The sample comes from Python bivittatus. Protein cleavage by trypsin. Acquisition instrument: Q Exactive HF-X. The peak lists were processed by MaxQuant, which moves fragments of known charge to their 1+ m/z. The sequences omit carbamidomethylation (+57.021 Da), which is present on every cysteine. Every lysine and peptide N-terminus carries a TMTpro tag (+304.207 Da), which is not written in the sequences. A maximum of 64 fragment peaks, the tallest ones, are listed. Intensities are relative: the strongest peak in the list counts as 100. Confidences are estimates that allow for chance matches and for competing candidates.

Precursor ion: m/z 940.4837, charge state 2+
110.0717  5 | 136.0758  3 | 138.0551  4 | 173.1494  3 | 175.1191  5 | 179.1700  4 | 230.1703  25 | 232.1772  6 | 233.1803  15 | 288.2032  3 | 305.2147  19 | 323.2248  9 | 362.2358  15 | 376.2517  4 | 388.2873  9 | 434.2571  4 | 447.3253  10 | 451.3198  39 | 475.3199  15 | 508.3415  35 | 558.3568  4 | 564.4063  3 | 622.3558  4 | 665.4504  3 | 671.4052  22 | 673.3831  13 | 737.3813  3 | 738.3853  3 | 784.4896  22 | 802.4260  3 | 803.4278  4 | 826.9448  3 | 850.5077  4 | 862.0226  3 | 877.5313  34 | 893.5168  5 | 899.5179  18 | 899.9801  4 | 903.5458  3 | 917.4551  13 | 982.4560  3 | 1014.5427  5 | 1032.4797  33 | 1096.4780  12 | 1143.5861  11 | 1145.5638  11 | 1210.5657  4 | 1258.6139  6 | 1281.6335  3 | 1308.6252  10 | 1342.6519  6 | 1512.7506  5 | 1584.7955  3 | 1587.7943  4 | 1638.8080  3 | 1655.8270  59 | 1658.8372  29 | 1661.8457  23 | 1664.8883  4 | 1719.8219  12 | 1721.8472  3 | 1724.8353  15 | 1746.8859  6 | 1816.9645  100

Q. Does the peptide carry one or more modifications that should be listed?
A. Yes - oxidation on M3.

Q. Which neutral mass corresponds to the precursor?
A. 1878.953 Da, obtained as 2 × (m/z − 1.00728).

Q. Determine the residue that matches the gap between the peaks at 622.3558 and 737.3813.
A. A difference of 115.0255 is observed; it matches aspartate (D), residue mass 115.0269.

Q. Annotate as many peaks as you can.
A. 451.32: y1 +K | 508.34: y2 +G | 671.41: y3 +Y | 784.49: y4 +L | 899.52: y5 +D | 1014.54: y6 +D | 1143.59: y7 +E | 1258.61: y8 +D | 362.24: b1 +G | 475.32: b2 +L | 622.36: b3 +M[Oxidation] | 737.38: b4 +D | 1096.48: b7 +EDD | 558.36: b3-CH4SO | 673.38: b4-CH4SO | 802.43: b5-CH4SO | 917.46: b6-CH4SO | 1032.48: b7-CH4SO | 1145.56: b8-CH4SO | 1308.63: b9-CH4SO | 447.33: a2 | 136.08: Y immonium | 305.21: cleaved tag

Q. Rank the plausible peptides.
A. GLM[Oxidation]DEDDLYGK
Confidence in the match: confident

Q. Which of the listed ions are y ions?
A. y1, y2, y3, y4, y5, y6, y7 and y8.

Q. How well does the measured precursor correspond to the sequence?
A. From the calculated m/z, 940.4838, an error of -0.1 ppm follows.

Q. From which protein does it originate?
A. Junction plakoglobin isoform X1 (JUP, A0A9F5IMR3), residues 41 to 51.

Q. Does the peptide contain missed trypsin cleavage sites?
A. None present.